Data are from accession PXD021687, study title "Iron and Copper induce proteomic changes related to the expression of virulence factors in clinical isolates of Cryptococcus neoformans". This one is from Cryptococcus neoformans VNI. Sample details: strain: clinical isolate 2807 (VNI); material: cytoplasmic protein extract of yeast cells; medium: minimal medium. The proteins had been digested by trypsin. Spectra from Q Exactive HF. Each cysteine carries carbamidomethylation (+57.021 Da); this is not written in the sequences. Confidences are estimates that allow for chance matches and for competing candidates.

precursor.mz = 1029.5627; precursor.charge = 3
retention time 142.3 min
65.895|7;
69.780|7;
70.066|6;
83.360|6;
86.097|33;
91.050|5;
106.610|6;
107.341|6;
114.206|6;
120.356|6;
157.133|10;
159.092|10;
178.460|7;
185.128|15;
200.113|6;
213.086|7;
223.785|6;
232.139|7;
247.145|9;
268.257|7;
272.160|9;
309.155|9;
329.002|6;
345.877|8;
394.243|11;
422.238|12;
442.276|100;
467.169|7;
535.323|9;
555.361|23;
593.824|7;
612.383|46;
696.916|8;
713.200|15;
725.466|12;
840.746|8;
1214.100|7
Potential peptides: {"IASWSDLTNAHSVPGPGIITGLSSIGLPLGR": "90%"}
Elemental formula: C138H224N38O42 | Error: +3.3 ppm | Matched intensity: 64% | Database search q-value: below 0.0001 | Neutral mass: 3085.666 Da
Ion assignments: 442.276 is y(4), 612.383 is y(6), 86.097 is immonium L/I, 555.361 is y(5), 185.128 is b(2), 725.466 is y(7), 422.238 is internal PGPGI, 159.092 is immonium W, 157.133 is a(2), 535.323 is y(11)++, 309.155 is internal PGPG, 272.160 is b(3), 232.139 is y(2), 70.066 is immonium P